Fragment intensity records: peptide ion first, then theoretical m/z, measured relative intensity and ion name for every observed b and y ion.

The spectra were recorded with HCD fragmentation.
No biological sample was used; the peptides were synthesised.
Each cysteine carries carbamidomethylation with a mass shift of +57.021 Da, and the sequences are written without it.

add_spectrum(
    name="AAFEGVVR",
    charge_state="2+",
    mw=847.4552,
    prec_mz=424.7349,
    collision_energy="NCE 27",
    x=[143.081, 175.119, 274.187, 280.164, 290.150, 353.698, 373.256, 389.216, 419.193, 430.277, 476.214, 559.320, 575.282, 706.388, 777.425],
    int=[22, 8, 6, 1, 8, 19, 4, 1, 1, 100, 1, 74, 1, 68, 9],
    assignment=["b2", "y1", "y2", "y5++", "b3", "y6++", "y3", "y7++", "b4", "y4", "b5", "y5", "b6", "y6", "y7"]
)

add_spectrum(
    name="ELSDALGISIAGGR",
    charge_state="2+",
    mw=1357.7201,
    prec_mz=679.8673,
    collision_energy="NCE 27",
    x=[175.119, 232.140, 243.134, 289.162, 330.166, 360.199, 422.256, 445.193, 473.283, 516.230, 558.804, 560.315, 615.346, 629.314, 673.399, 686.336, 730.421, 799.420, 843.505, 886.452, 914.542, 1029.569, 1116.601],
    int=[1, 1, 10, 8, 2, 12, 1, 3, 8, 14, 1, 49, 1, 7, 17, 7, 100, 4, 38, 1, 12, 10, 27],
    assignment=["y1", "y2", "b2", "y3", "b3", "y4", "y9++", "b4", "y5", "b5", "y12++", "y6", "y13++", "b6", "y7", "b7", "y8", "b8", "y9", "b9", "y10", "y11", "y12"]
)

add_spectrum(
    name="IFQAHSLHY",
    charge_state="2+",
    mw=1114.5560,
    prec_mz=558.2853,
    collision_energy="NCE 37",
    x=[182.081, 261.160, 319.140, 328.661, 389.218, 432.224, 501.743, 519.256, 597.314, 656.315, 684.346, 727.352, 1002.479],
    int=[92, 23, 100, 13, 13, 11, 10, 45, 15, 38, 30, 49, 27],
    assignment=["y1", "b2", "y2", "y5++", "b3", "y3", "y8++", "y4", "b5", "y5", "b6", "y6", "y8"]
)

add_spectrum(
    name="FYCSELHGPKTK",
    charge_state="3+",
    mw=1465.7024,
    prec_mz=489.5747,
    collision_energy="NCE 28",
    x=[147.113, 248.160, 311.139, 334.198, 390.740, 471.170, 473.308, 498.777, 530.330, 578.793, 660.324, 667.389, 780.473, 996.547],
    int=[4, 3, 9, 3, 3, 2, 3, 17, 12, 100, 44, 6, 3, 4],
    assignment=["y1", "y2", "b2", "y6++", "y7++", "b3", "y4", "y9++", "y5", "y10++", "y11++", "y6", "y7", "y9"]
)

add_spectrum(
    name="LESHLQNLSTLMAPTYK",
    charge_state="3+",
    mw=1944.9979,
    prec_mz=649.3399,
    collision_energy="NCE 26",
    x=[147.113, 243.134, 310.176, 355.681, 411.224, 411.709, 462.747, 467.225, 468.251, 506.263, 508.277, 511.767, 562.291, 579.314, 580.309, 618.833, 708.367, 710.354, 808.927, 822.410, 823.438, 924.486, 935.495, 1011.518, 1022.527, 1123.574, 1236.658],
    int=[4, 6, 5, 1, 2, 21, 2, 3, 25, 1, 46, 13, 6, 51, 20, 4, 10, 100, 1, 46, 57, 42, 21, 43, 9, 10, 3],
    assignment=["y1", "b2", "y2", "y6++", "y3", "b7++", "y8++", "b4", "b8++", "y9++", "y4", "b9++", "b10++", "y5", "b5", "b11++", "b6", "y6", "y14++", "b7", "y7", "y8", "b8", "y9", "b9", "b10", "b11"]
)

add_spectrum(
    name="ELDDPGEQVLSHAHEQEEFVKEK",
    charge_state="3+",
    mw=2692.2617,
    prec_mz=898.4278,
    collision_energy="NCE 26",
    x=[147.113, 243.134, 276.155, 358.161, 404.250, 473.188, 503.319, 627.262, 650.387, 651.820, 687.338, 755.868, 764.855, 799.384, 855.926, 893.406, 905.460, 969.489, 983.432, 1034.011, 1036.531, 1062.521, 1096.516, 1111.048, 1165.573, 1168.561, 1209.564, 1226.075, 1302.632],
    int=[4, 16, 6, 4, 7, 21, 2, 2, 4, 5, 6, 7, 2, 13, 14, 100, 13, 16, 2, 5, 4, 16, 4, 90, 4, 12, 2, 26, 3],
    assignment=["y1", "b2", "y2", "b3", "y3", "b4", "y4", "b6", "y5", "y10++", "y11++", "y12++", "b14++", "y13++", "y14++", "b16++", "y15++", "y16++", "b9", "y17++", "y8", "y18++", "b10", "y19++", "y9", "y20++", "b21++", "y21++", "y10"]
)

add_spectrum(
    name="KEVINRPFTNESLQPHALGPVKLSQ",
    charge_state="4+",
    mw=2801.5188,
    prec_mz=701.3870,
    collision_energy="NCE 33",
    x=[147.076, 234.108, 258.145, 347.193, 357.213, 370.724, 443.570, 470.297, 475.287, 492.785, 525.309, 535.298, 543.309, 573.835, 584.340, 585.313, 600.330, 630.999, 637.864, 654.678, 664.852, 671.409, 688.369, 692.373, 708.367, 711.380, 728.430, 737.922, 740.441, 743.731, 764.910, 776.753, 778.417, 816.112, 819.452, 828.939, 841.514, 849.134, 857.146, 877.465, 886.157, 892.149, 909.989, 912.551, 945.995, 981.513, 1038.055, 1049.610, 1066.566, 1146.663, 1164.627],
    int=[100, 84, 36, 22, 36, 11, 2, 13, 43, 4, 12, 3, 6, 58, 4, 5, 9, 88, 4, 76, 36, 27, 8, 38, 56, 79, 51, 6, 11, 11, 52, 44, 11, 17, 7, 98, 35, 37, 5, 11, 10, 33, 12, 31, 10, 10, 9, 8, 17, 17, 24],
    assignment=["y1", "y2", "b2", "y3", "b3", "b6++", "b11+++", "b4", "y4", "b8++", "y10++", "y15+++", "b9++", "y11++", "b5", "b15+++", "b10++", "b16+++", "y12++", "b17+++", "b11++", "y6", "y19+++", "b18+++", "b12++", "b19+++", "y7", "y14++", "b6", "b20+++", "b13++", "b21+++", "y21+++", "y22+++", "b22+++", "b14++", "y8", "y23+++", "b23+++", "b15++", "b24+++", "y24+++", "y17++", "y9", "b16++", "b17++", "b18++", "y10", "b19++", "y11", "b21++"]
)